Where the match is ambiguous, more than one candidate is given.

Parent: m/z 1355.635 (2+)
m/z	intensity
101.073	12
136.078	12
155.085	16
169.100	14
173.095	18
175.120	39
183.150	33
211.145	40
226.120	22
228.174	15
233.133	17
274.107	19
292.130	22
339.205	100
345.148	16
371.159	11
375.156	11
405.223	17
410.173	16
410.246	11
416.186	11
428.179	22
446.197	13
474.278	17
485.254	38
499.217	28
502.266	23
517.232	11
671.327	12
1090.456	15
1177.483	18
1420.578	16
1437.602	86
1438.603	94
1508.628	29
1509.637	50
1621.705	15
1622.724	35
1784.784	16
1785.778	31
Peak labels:
m/z 175.120: y1 +R
m/z 485.254: y3 +YF
m/z 671.327: y5 +GE
m/z 1090.456: y9
m/z 1177.483: y10 +S
m/z 1437.602: y12 +PY
m/z 1508.628: y13 +A
m/z 1621.705: y14 +L
m/z 1784.784: y15 +Y
m/z 173.095: b2 +AT
m/z 446.197: b5 +ASD
m/z 517.232: b6 +A
m/z 1420.578: y12-NH3
m/z 155.085: b2-H2O
m/z 226.120: b3-H2O
m/z 428.179: b5-H2O
m/z 499.217: b6-H2O
m/z 274.107: internal ASD
m/z 339.205: internal PLQ
m/z 375.156: internal TASD
m/z 410.246: internal APLQ
m/z 502.266: internal PLQY
m/z 101.073: immonium Q
m/z 136.078: immonium Y
m/z 1438.603: y12 isotope
m/z 1509.637: y13 isotope
m/z 1785.778: y15 isotope
Possible sequences: {"ATASDAAPLQYLAPYSGC(cam)AMGEYFR": "very high, 99%"}
Chemical formula: C120H176N30O38S2; Intensity explained: 75%; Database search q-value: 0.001; Precursor neutral mass: 2709.255 Da; Order taken from the database: A1-T2, A3-D5, A7-Q10, P14-Y15, G17-M20, G21-E22, Y23-F24

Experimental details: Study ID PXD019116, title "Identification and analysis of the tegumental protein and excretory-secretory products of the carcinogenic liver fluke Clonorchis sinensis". Species in the dataset: Rattus norvegicus and Clonorchis sinensis. Experimental condition: time: adult stage. The proteins underwent trypsin digestion. Instrument for these spectra: LTQ Orbitrap Elite.